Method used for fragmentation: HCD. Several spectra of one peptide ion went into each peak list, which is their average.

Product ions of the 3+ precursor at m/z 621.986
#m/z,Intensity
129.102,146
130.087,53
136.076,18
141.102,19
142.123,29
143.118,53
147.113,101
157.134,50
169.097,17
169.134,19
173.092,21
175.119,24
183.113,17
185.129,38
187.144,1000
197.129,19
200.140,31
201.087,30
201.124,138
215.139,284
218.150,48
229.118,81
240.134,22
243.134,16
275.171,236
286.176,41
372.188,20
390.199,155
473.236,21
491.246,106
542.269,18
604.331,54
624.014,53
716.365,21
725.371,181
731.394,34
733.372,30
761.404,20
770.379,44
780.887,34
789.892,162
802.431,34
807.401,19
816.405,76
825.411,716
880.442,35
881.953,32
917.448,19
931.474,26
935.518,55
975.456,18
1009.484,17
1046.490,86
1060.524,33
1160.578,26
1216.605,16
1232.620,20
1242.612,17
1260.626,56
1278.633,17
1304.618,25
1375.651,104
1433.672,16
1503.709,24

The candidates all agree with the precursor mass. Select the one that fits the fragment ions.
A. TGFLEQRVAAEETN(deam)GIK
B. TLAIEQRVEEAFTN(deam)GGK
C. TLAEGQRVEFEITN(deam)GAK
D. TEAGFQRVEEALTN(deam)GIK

Chosen: C (TLAEGQRVEFEITN(deam)GAK).

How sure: near certain
Peak annotations:
129.102,y1-H2O
130.087,y1-NH3
147.113,y1
157.134,internal-LA-CO
173.092,internal-AE-CO
185.129,internal-LA
187.144,a2
197.129,b2-H2O
200.140,y2-H2O
201.087,internal-AE
201.124,y2-NH3
215.139,b2
218.150,y2
229.118,internal-VE
243.134,internal-EI
275.171,y3
286.176,b3
372.188,y4-H2O
390.199,y4
473.236,y5-H2O
491.246,y5
604.331,y6
725.371,y13^2
733.372,y7
780.887,y14-H2O^2
789.892,y14^2
816.405,y15-H2O^2
825.411,y15^2
880.442,y8
881.953,y16^2
1009.484,y9
1232.620,a11
1242.612,b11-H2O
1260.626,b11